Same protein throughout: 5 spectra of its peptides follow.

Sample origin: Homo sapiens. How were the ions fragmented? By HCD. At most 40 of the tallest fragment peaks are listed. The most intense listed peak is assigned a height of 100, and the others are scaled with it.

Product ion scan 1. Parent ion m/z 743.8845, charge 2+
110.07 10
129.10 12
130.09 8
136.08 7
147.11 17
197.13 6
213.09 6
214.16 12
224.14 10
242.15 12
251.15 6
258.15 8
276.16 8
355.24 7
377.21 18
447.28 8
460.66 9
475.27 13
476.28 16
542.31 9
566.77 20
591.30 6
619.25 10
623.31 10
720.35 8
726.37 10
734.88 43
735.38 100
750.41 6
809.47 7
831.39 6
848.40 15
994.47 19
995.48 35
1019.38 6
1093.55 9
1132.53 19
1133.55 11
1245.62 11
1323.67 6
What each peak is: prec-NH3++ at 735.38; prec-H2O++ at 734.88; y8 at 995.48; y9++ at 566.77; b8-NH3 at 994.47; y9 at 1132.53; y3 at 377.21; y1 at 147.11; y4 at 476.28; y7 at 848.40; b4-NH3 at 475.27; a2 at 214.16; y1-H2O at 129.10; b2 at 242.15; y10 at 1245.62; b2-H2O at 224.14; y10++ at 623.31; imm H at 110.07; b9-NH3 at 1093.55; y6 at 720.35; y2-H2O at 258.15; y1-NH3 at 130.09; y2 at 276.16; b3 at 355.24; y5 at 591.30; b6-NH3 at 750.41; y7-NH3 at 831.39; internal-LH at 251.15
Assignment: QLLHFQEDVTEK
Estimated confidence: secure

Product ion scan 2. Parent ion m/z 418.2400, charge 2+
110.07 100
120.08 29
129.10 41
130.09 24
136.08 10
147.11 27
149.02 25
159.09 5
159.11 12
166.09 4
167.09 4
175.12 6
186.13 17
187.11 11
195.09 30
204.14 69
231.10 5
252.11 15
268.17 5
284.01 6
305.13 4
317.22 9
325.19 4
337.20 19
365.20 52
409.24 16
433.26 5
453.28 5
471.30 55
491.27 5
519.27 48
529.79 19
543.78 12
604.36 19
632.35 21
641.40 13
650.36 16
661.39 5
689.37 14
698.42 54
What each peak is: imm H at 110.07; y2 at 204.14; y5 at 471.30; y8 at 698.42; b4 at 365.20; b6 at 519.27; y1-H2O at 129.10; b2 at 195.09; y1 at 147.11; y1-NH3 at 130.09; b7 at 632.35; a7 at 604.36; a4 at 337.20; y2-H2O at 186.13; prec-H2O++ at 409.24; b3 at 252.11; b8 at 689.37; y7 at 641.40; y2-NH3 at 187.11; y3 at 317.22; a6 at 491.27; internal-GLP at 268.17; a2 at 167.09; internal-GGLP at 325.19
Assignment: HGGLPGLGK
Estimated confidence: probable

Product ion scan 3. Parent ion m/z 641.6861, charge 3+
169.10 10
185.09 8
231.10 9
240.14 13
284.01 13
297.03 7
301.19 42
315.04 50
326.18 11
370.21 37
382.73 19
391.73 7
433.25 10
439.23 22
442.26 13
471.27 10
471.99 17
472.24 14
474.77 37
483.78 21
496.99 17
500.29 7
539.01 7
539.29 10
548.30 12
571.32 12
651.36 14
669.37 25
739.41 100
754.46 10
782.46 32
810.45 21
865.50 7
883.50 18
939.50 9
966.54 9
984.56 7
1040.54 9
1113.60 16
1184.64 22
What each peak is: y8 at 739.41; y3 at 301.19; y8++ at 370.21; b8 at 782.46; b7 at 669.37; internal-PAAAQ at 439.23; b12 at 1184.64; y9 at 810.45; b10-H2O++ at 483.78; b8-H2O++ at 382.73; b9 at 883.50; b11 at 1113.60; b7-H2O at 651.36; b9++ at 442.26; internal-APA at 240.14; y6 at 571.32; b11-H2O++ at 548.30; b7-H2O++ at 326.18; internal-AP at 169.10; a8 at 754.46; b9-H2O++ at 433.25; b5 at 471.27; y11 at 1040.54; y10 at 939.50; b10-H2O at 966.54; internal-TE at 231.10; y5 at 500.29; b10 at 984.56; b8++ at 391.73; b9-H2O at 865.50
Assignment: RGSLGPTLTTEAPAAAQPGK
Estimated confidence: secure

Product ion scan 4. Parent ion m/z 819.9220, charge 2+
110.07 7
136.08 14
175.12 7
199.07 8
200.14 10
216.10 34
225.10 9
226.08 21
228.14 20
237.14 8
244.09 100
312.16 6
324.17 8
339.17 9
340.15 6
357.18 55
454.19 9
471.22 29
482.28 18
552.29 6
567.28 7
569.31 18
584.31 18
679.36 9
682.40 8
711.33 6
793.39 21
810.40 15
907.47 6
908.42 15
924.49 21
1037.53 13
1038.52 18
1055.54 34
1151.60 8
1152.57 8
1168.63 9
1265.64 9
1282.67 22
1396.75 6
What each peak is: b2 at 244.09; b3 at 357.18; a2 at 216.10; y9 at 1055.54; b4 at 471.22; y11 at 1282.67; b2-H2O at 226.08; y8 at 924.49; y2-H2O at 228.14; y5 at 569.31; y4 at 482.28; b5 at 584.31; y9-H2O at 1037.53; b3-H2O at 339.17; y10 at 1168.63; internal-SH at 225.10; y11-NH3 at 1265.64; b4-NH3 at 454.19; internal-HV at 237.14; internal-SHV at 324.17; y10-NH3 at 1151.60; y6 at 682.40; b5-NH3 at 567.28; imm H at 110.07; b3-NH3 at 340.15; y8-NH3 at 907.47
Assignment: NEINIMNQLSHVNL
Estimated confidence: secure

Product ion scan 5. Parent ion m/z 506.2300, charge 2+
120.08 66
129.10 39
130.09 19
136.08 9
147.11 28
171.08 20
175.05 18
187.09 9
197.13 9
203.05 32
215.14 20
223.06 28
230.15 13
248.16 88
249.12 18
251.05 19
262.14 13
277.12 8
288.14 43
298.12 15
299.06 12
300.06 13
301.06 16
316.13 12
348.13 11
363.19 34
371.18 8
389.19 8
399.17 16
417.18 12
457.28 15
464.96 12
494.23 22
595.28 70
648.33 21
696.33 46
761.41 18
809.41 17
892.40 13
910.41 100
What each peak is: y2 at 248.16; y5 at 595.28; y6 at 696.33; a2 at 288.14; y1-H2O at 129.10; y3 at 363.19; b1 at 203.05; y1 at 147.11; y4 at 494.23; internal-LT at 215.14; y1-NH3 at 130.09; a1 at 175.05; y7 at 809.41; b3-H2O at 399.17; b2-H2O at 298.12; y2-H2O at 230.15; b2 at 316.13; b3 at 417.18; internal-TMD at 348.13; internal-LT-H2O at 197.13; a3 at 389.19
Assignment: [+42.0106]-C[+57.0215]LTTMDTK
Estimated confidence: secure

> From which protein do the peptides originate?
Myosin light chain kinase 3 (MYLK3, Q32MK0).

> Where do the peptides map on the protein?
HGGLPGLGK (11-19), CLTTMDTK (21-28), QLLHFQEDVTEK (38-49), RGSLGPTLTTEAPAAAQPGK (353-372), NEINIMNQLSHVNL (559-572).

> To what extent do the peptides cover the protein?
covered=63; length=819 residues; coverage=8%